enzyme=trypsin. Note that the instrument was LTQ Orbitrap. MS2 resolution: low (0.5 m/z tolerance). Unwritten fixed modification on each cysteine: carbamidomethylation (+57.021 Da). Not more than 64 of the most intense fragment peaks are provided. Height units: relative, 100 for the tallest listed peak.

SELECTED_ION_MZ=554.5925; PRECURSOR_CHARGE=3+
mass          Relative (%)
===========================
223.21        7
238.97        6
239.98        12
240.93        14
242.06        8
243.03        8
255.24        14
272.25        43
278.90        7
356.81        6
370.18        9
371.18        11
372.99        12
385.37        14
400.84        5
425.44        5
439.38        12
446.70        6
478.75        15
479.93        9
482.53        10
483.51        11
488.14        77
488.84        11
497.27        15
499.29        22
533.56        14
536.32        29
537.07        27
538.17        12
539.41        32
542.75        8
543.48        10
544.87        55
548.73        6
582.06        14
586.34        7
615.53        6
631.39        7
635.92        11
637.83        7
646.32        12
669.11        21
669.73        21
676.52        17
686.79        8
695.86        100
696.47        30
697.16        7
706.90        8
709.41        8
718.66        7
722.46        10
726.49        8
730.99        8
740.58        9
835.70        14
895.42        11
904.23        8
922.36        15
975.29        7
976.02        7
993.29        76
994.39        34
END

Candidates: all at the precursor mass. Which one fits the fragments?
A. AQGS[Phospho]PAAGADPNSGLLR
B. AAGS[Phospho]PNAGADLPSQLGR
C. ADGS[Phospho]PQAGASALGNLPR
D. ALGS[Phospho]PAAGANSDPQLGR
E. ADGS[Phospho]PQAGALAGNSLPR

C = ADGS[Phospho]PQAGASALGNLPR.

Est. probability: 99%
Labelled peaks:
272.25: y2
278.90: y5²⁺
385.37: y3
478.75: y10²⁺
488.14: b11-H2O²⁺
497.27: b11²⁺
499.29: y4
533.56: b13-H3PO4²⁺
539.41: y5-NH3
544.87: b12-H2O²⁺
548.73: p-H2O³⁺
695.86: b15²⁺
722.46: y7-H2O
740.58: y7
895.42: b11-H3PO4
922.36: b10
993.29: b11
994.39: b11+i